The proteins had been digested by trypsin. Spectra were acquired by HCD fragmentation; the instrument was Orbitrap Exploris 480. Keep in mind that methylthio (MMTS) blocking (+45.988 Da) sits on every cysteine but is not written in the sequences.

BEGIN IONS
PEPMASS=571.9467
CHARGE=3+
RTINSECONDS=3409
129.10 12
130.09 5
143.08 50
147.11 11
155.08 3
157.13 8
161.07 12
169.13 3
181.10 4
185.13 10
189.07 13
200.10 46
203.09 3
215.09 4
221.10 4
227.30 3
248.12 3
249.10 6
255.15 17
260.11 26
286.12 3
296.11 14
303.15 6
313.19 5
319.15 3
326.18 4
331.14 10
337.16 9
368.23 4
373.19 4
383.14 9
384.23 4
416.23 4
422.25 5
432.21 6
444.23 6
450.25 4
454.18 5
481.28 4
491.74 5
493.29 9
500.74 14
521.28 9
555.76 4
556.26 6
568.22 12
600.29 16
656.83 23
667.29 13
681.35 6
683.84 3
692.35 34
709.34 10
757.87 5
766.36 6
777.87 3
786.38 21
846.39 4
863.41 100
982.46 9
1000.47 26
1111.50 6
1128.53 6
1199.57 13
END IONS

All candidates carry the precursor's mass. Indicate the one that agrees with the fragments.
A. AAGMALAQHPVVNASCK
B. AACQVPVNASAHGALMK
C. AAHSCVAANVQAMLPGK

A, i.e. AAGMALAQHPVVNASCK. b and y ions matched: 21 for A, 3 for B and 3 for C.

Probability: 99%
Fragment matches: 863.41 is y8; 143.08 is b2; 200.10 is b3; 692.35 is y13 2+; 260.11 is internal AGM; 1000.47 is y9; 656.83 is y12 2+; 786.38 is y15 2+; 600.29 is y11 2+; 500.74 is y9 2+; 296.11 is y2; 1199.57 is y11; 667.29 is y6; 189.07 is internal GM; 161.07 is internal GM-CO; 568.22 is y5; 129.10 is y1-H2O; 147.11 is y1; 185.13 is internal AL; 331.14 is b4; 383.14 is y3; 982.46 is y9-H2O; 337.16 is internal AQH; 157.13 is internal AL-CO; 556.26 is y10-NH3 2+; 766.36 is y7; 432.21 is y8 2+; 1111.50 is y10-NH3; 1128.53 is y10; 303.15 is a4; 454.18 is y4; 130.09 is y1-NH3; 313.19 is internal LAQ; 757.87 is y14 2+; 491.74 is y9-H2O 2+; 481.28 is internal PVVNA; 846.39 is y8-NH3; 450.25 is internal LAQH; 555.76 is y10-H2O 2+; 373.19 is internal GMAL; 384.23 is internal ALAQ; 203.09 is internal MA; 683.84 is y13-NH3 2+; 777.87 is y15-NH3 2+